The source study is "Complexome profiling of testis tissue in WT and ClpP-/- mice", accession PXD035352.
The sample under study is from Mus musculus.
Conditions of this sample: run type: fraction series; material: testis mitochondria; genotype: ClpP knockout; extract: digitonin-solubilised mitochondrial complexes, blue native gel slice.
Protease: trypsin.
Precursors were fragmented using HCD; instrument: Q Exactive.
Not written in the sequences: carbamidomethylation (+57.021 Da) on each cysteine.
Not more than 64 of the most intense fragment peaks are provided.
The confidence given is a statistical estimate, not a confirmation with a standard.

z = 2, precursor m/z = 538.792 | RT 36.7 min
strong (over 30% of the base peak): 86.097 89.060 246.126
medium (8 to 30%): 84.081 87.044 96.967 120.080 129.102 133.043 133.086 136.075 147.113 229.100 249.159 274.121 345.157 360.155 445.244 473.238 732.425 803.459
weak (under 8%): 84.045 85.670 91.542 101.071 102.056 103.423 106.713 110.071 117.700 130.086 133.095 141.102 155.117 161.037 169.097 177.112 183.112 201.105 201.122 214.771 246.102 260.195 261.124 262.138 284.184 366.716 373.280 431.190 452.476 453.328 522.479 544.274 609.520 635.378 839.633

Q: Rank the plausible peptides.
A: CLAPFDLIK, probability 99%

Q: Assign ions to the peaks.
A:
- a2, 246.126
- immonium L/I, 86.097
- internal-PFD, 360.155
- b2, 274.121
- y1, 147.113
- a1, 133.043
- immonium F, 120.080
- internal-PFDL, 473.238
- y1-H2O, 129.102
- y6, 732.425
- immonium K-NH3, 84.081
- y7, 803.459
- b3, 345.157
- y1-NH3, 130.086
- internal-APFD, 431.190
- y2, 260.195
- y3, 373.280
- internal-AP-CO, 141.102
- y6 2+, 366.716
- internal-AP, 169.097
- y5, 635.378